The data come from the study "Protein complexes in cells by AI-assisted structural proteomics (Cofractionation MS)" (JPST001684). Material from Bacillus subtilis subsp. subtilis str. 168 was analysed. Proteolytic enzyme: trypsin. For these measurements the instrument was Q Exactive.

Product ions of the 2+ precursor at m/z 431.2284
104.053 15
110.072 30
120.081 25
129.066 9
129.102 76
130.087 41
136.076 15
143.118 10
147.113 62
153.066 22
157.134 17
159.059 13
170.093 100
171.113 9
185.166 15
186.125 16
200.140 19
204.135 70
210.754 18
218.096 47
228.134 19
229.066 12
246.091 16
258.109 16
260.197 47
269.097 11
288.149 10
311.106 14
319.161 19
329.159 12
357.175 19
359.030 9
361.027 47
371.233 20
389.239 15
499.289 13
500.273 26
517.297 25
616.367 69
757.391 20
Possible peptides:
1) NMVQELK | 99%
Molecular formula: C36H64N10O12S; Monoisotopic mass: 860.4426 Da; Matched intensity: 47%; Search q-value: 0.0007; Protein match: Septum site-determining protein MinD (minD, Q01464); Protein positions: 105-111; Organism: Bacillus subtilis; Order not shown by the fragments: N1-M2
Fragment assignments: y1-H2O (129.10) | y5 (616.37) | y1 (147.11) | a2 (218.10) | y2 (260.20) | y1-NH3 (130.09) | y4-NH3 (500.27) | y4 (517.30) | y3-H2O (371.23) | internal VQE (357.18) | b2 (246.09) | y3 (389.24) | imm(M) (104.05) | y4-H2O (499.29) | b2-NH3 (229.07)